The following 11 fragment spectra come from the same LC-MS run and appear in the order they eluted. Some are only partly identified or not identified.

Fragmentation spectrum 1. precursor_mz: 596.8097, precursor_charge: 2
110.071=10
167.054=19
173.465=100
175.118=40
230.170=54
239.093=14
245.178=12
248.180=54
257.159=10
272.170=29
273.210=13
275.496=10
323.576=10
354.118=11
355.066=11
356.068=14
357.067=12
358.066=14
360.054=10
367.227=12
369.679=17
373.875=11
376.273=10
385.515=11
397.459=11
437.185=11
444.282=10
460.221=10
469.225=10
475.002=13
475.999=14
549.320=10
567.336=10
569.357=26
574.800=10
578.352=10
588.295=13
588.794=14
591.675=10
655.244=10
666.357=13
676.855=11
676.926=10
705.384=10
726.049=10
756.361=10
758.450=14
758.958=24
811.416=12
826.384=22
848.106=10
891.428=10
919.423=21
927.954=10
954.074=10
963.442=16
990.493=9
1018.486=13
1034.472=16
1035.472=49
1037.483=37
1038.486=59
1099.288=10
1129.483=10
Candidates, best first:
#1 (+229.16)-HC(+57.02)QTYVR [likely]
Measured neutral mass: 1191.605 Da
Identified fragments:
  110.071 immonium H
  175.118 y1
  230.170 cleaved tag
  257.159 y2-NH3
  367.227 b1
  369.679 b4-H2O++
  460.221 b5++
  588.295 p-NH3++
  588.794 p-NH3++ iso1
  666.357 y5
  756.361 b4
  826.384 y6
  891.428 a5
  919.423 b5
  990.493 a6
  1018.486 b6

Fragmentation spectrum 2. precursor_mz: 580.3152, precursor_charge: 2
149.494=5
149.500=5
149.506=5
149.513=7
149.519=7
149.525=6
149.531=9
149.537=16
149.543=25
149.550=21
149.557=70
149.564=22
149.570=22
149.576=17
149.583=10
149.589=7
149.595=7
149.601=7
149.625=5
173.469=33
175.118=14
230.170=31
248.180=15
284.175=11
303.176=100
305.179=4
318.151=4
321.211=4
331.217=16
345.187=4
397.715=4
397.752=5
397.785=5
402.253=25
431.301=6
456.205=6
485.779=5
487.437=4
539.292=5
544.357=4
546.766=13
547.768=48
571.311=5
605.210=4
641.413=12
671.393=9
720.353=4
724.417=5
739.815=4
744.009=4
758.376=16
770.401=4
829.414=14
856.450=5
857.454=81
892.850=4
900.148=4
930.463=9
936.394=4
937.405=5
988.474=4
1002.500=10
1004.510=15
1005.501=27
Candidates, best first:
#1 (+229.16)-TAPATADQR [likely]
Measured neutral mass: 1158.616 Da
Identified fragments:
  175.118 y1
  230.170 cleaved tag
  303.176 y2
  331.217 b1
  402.253 b2
  456.205 internal PATAD
  571.311 p-H2O++
  671.393 b5
  724.417 b6-H2O
  758.376 y7
  829.414 y8
  857.454 b7

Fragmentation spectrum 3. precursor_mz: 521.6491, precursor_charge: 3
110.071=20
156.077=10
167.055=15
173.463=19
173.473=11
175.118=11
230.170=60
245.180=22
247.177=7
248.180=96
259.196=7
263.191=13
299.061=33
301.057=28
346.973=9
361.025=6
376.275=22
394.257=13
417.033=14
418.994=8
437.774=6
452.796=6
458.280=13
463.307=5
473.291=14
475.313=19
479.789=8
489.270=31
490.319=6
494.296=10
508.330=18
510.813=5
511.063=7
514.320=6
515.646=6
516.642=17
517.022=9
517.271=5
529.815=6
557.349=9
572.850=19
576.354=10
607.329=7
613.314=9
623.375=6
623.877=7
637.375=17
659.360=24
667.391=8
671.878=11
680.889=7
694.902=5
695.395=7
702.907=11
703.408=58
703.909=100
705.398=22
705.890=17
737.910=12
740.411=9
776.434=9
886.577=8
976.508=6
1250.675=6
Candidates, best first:
#1 (+229.16)-K(+229.16)AEAEAEK(+229.16) [probable]
Chemical formula: C60[13C]12H122N13[15N]3O21
Mass error: -1.9 ppm
Matched intensity: 16%
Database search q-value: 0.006
Species: Chaetomium thermophilum
Measured neutral mass: 1561.925 Da
Identified fragments:
  230.170 cleaved tag
  376.275 y1
  394.257 b3++
  494.296 b5++
  515.646 p-H2O+++
  529.815 b6++
  576.354 y3
  705.398 y4
  776.434 y5
  976.508 y7

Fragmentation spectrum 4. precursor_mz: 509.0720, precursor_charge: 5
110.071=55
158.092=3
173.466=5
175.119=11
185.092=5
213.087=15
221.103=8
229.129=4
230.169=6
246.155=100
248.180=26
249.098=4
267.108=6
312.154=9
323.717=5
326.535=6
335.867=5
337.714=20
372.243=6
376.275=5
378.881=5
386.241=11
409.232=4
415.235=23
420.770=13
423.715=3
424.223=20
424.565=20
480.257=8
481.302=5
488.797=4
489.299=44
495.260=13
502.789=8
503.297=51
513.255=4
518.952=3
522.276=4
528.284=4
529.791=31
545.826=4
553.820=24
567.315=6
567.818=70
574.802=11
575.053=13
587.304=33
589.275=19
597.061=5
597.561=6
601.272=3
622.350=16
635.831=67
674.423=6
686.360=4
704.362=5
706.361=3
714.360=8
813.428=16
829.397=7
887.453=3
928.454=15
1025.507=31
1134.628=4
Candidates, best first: unknown
Measured neutral mass: 2540.324 Da

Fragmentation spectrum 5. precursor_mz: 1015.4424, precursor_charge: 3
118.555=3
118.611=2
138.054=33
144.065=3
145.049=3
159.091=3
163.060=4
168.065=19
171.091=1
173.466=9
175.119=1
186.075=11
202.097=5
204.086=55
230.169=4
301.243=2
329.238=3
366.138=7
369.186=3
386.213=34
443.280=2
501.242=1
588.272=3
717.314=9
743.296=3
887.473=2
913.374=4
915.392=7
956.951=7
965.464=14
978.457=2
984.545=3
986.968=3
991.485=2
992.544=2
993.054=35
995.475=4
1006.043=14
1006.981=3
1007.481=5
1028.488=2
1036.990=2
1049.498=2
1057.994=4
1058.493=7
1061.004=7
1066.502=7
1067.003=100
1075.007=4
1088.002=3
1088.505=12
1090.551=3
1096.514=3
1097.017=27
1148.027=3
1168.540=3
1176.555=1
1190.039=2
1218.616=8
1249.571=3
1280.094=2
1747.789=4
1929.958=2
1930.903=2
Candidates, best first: unassigned
Measured neutral mass: 3043.305 Da

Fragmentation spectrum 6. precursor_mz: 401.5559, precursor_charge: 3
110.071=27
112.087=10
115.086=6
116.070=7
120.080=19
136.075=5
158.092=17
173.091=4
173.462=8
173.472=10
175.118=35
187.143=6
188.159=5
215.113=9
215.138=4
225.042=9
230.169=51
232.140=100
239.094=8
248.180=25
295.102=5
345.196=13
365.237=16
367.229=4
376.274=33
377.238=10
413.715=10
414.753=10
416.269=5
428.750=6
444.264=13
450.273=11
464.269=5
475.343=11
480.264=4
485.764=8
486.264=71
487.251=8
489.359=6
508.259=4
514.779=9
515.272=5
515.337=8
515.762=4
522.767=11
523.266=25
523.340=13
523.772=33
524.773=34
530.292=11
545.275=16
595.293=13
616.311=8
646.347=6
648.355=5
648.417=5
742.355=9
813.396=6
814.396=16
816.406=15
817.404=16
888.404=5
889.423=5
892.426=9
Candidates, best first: unassigned
Measured neutral mass: 1201.646 Da

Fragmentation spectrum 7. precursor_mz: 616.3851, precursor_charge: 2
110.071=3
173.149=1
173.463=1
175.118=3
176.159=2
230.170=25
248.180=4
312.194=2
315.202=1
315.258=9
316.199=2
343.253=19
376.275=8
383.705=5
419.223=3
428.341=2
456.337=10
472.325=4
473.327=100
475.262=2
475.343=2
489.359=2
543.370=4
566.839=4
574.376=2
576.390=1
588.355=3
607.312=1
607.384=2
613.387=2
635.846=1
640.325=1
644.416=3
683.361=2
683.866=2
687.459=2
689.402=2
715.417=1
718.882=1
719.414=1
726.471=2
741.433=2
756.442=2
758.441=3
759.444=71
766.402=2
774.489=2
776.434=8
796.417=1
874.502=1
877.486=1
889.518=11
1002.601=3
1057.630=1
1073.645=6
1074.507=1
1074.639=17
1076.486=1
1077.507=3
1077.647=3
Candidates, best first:
#1 (+229.16)-IISTDPK(+229.16) [probable]
Chemical formula: C50[13C]8H100N10[15N]2O16
Mass error: -2.7 ppm
Matched intensity: 72%
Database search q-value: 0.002
Species: Chaetomium thermophilum
Measured neutral mass: 1230.756 Da
Identified fragments:
  230.170 cleaved tag
  315.258 a1
  343.253 b1
  376.275 y1
  428.341 a2
  456.337 b2
  473.327 y2
  543.370 b3
  588.355 y3
  607.384 p-H2O++
  644.416 b4
  689.402 y4
  741.433 b5-H2O
  759.444 b5
  776.434 y5
  889.518 y6

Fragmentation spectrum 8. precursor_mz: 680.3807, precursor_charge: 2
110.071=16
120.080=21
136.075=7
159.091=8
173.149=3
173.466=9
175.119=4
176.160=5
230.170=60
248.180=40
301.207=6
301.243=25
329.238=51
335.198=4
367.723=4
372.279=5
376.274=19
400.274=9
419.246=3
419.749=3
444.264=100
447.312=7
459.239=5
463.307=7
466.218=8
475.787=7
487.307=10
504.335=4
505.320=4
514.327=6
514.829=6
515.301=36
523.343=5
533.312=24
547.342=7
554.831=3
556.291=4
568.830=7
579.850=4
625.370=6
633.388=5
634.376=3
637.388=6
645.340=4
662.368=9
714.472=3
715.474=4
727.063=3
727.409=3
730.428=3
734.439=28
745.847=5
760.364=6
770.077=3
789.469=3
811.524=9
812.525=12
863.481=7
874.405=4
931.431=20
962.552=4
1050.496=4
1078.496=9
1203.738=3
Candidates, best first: no confident match
Measured neutral mass: 1358.747 Da

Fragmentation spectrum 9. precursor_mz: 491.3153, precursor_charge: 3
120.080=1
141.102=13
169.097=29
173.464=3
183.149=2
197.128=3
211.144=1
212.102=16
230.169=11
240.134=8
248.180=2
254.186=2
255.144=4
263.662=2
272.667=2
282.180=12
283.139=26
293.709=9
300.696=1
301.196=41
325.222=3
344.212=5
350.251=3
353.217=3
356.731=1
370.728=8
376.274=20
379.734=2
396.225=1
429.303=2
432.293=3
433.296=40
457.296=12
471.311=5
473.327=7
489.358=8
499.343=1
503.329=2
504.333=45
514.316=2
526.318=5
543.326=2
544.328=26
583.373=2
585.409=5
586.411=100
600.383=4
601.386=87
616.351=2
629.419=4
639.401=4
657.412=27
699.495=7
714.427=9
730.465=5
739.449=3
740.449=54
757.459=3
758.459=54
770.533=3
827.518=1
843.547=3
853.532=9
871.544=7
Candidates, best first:
#1 (+229.16)-NLSLTIPAGK(+229.16) [probable]
Chemical formula: C61[13C]8H120N14[15N]2O18
Mass error: +4.4 ppm
Matched intensity: 66%
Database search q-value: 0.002
Species: Chaetomium thermophilum
Measured neutral mass: 1470.924 Da
Identified fragments:
  141.102 internal PA-CO
  169.097 internal PA
  183.149 internal IP-CO
  211.144 internal IP
  230.169 cleaved tag
  282.180 internal IPA
  301.196 y4++
  344.212 b1
  376.274 y1
  429.303 a2
  433.296 y2
  457.296 b2
  504.333 y3
  526.318 b3-H2O
  544.328 b3
  583.373 y4-H2O
  601.386 y4
  629.419 a4
  639.401 b4-H2O
  657.412 b4
  730.465 a5
  740.449 b5-H2O
  758.459 b5
  843.547 a6
  853.532 b6-H2O
  871.544 b6

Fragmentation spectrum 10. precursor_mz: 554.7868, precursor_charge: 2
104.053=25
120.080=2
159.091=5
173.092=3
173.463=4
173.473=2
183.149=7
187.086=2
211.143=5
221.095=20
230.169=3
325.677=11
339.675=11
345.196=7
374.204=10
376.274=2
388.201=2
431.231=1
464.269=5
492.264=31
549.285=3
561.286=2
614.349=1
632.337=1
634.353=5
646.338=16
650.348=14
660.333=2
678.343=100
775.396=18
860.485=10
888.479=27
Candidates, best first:
#1 (+229.16)-DFWPIMA [likely]
Measured neutral mass: 1107.559 Da
Identified fragments:
  104.053 immonium M
  120.080 immonium F
  159.091 immonium W
  183.149 internal PI-CO
  211.143 internal PI
  221.095 y2
  230.169 cleaved tag
  345.196 b1
  431.231 y4
  464.269 a2
  492.264 b2
  650.348 a3
  660.333 b3-H2O
  678.343 b3
  775.396 b4
  860.485 a5
  888.479 b5

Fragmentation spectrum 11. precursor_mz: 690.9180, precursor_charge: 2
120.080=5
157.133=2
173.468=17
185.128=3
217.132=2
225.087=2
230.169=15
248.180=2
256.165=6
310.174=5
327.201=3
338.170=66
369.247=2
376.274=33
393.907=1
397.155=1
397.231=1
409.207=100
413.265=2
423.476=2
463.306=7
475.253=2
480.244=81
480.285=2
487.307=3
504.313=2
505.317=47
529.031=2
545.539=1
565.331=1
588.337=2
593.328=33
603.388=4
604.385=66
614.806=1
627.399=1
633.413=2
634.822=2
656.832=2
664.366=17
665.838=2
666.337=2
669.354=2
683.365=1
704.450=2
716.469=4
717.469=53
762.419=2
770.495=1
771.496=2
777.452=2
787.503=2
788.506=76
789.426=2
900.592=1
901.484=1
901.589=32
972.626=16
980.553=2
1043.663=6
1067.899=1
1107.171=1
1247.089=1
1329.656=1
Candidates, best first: none found
Measured neutral mass: 1379.821 Da

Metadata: Sample from Thermochaetoides thermophila. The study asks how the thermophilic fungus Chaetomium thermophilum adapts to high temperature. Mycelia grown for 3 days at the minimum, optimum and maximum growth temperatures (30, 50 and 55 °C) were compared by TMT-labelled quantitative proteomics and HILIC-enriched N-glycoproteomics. Experimental condition: strain: CGMCC 3.17990; material: mycelium; medium: CCM medium; time: 3 days growth; temperature: 30, 50 and 55 °C mixed in one TMT set; fraction: 8. Proteins were subjected to digestion with trypsin. Mass spectrometer: Q Exactive Plus. Fragmentation method: HCD.